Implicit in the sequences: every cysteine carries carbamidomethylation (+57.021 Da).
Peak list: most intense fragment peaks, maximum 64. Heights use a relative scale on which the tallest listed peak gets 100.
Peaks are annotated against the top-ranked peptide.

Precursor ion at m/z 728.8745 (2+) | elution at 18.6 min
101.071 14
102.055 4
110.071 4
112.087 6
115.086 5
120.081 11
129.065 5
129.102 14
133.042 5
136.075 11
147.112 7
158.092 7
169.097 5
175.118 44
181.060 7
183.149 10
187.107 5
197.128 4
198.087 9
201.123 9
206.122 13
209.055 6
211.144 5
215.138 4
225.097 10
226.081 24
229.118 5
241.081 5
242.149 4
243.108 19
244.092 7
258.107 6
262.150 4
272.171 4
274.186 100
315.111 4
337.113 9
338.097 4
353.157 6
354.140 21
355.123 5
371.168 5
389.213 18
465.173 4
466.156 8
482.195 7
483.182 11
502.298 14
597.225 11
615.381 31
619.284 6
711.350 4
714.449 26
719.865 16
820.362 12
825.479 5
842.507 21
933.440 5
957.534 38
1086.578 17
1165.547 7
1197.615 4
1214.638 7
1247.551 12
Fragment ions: y(1) at 175.118; y(2) at 274.186; y(3) at 389.213; y(4) at 502.298; y(5) at 615.381; y(6) at 714.449; y(7) at 842.507; y(8) at 957.534; y(9) at 1086.578; y(10) at 1214.638; b(2) at 243.108; b(3) at 371.168; y(1)-NH3 at 158.092; y(7)-NH3 at 825.479; y(10)-NH3 at 1197.615; b(2)-H2O at 225.097; b(2)-NH3 at 226.081; b(3)-H2O at 353.157; b(3)-NH3 at 354.140; b(4)-H2O at 482.195; b(4)-NH3 at 483.182; b(5)-H2O at 597.225; b(10)-H2O at 1165.547; a(1) at 101.071; parent-H2O^2 at 719.865; int. LD-CO at 201.123; int. LD at 229.118; int. DQ at 244.092; int. QE at 258.107; immonium E at 102.055; immonium R-NH3 at 112.087
What it could be:
#1 QNQEDQVLLDVR [75%]

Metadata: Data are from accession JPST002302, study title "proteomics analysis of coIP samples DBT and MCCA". Derived from Mus musculus. Sample conditions: genotype: wild type; treatment: anti-MCCA antibody pull-down. Proteolysis: trypsin. MS2 spectra: HCD, acquired on Q Exactive.